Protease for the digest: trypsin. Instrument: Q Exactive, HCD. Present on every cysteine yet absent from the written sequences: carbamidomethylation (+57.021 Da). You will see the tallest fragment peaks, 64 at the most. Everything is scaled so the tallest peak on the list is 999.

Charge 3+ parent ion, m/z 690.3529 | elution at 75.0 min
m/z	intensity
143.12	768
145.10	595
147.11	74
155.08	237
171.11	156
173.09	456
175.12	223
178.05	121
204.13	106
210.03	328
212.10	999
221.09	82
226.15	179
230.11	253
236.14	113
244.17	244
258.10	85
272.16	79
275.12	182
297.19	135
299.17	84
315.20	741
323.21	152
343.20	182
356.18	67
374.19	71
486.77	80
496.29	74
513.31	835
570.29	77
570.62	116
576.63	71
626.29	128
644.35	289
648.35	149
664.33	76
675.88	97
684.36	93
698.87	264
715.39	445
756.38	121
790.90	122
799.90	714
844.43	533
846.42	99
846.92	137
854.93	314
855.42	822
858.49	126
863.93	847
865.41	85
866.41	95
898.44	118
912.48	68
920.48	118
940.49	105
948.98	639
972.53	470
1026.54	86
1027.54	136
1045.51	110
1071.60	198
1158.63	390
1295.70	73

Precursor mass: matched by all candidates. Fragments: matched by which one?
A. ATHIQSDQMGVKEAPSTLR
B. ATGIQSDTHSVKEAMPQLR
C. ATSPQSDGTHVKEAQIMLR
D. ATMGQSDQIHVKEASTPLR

Option B. Matched b and y fragment ions: 3 for A, 20 for B, 3 for C and 3 for D.

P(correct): 99%
Peaks accounted for: y1 = 175.12; y4 = 513.31; y5 = 644.35; y6 = 715.39; y7 = 844.43; y8 = 972.53; y8++ = 486.77; y9 = 1071.60; y10 = 1158.63; y11 = 1295.70; y11++ = 648.35; y12++ = 698.87; y13++ = 756.38; y14++ = 799.90; y15++ = 863.93; y16++ = 920.48; y17++ = 948.98; b2 = 173.09; b3 = 230.11; b4 = 343.20; y4-NH3 = 496.29; y14-H2O++ = 790.90; y15-H2O++ = 854.93; y15-NH3++ = 855.42; b2-H2O = 155.08; b3-H2O = 212.10; a2 = 145.10; a4 = 315.20; internal GI-CO = 143.12; internal GI = 171.11; internal TGI = 272.16; internal GIQ = 299.17